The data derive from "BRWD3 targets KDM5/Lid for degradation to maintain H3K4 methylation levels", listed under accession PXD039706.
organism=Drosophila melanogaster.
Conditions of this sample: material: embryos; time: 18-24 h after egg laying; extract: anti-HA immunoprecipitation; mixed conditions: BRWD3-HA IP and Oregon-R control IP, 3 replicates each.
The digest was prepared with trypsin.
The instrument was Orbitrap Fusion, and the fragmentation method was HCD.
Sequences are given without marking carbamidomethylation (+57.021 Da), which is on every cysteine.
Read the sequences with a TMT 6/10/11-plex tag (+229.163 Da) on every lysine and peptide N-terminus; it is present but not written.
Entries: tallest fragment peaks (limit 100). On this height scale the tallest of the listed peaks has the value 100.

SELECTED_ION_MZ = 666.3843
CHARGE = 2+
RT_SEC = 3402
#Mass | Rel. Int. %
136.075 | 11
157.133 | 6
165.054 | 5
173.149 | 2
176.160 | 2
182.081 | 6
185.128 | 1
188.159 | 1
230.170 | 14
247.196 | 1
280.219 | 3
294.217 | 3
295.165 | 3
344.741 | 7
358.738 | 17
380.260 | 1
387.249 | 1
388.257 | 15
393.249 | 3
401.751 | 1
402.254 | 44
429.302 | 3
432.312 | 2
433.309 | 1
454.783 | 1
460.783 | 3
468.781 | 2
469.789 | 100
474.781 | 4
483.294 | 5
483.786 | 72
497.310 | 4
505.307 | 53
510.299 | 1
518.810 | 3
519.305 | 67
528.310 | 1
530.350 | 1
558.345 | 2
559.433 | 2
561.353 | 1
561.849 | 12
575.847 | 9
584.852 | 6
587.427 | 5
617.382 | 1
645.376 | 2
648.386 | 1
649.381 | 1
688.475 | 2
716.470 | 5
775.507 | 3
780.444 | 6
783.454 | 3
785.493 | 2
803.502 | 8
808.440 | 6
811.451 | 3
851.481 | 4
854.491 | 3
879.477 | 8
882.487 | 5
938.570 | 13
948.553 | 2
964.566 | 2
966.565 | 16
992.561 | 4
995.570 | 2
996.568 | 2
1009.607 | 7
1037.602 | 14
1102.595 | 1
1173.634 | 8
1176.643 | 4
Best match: KESYAIY (secure, 99%)
PTMs: only the fixed ones
Formula: C57[13C]8H100N10[15N]2O17
Calculated monoisotopic mass: 1330.7538 Da
Share of listed intensity explained: 41%
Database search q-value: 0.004
From protein: Histone H2B (His2B, P02283)
Order not shown by the fragments: none
Explained peaks: 136.08 -> Y immonium, 182.08 -> y1, 230.17 -> tag ion, 295.17 -> y2, 474.78 -> b4-H2O²⁺, 483.79 -> b4²⁺, 510.30 -> b5-H2O²⁺, 519.31 -> b5²⁺, 559.43 -> a1, 575.85 -> b6²⁺, 587.43 -> b1, 688.48 -> a2, 716.47 -> b2, 775.51 -> a3, 785.49 -> b3-H2O, 803.50 -> b3, 938.57 -> a4, 948.55 -> b4-H2O, 966.57 -> b4, 1009.61 -> a5, 1037.60 -> b5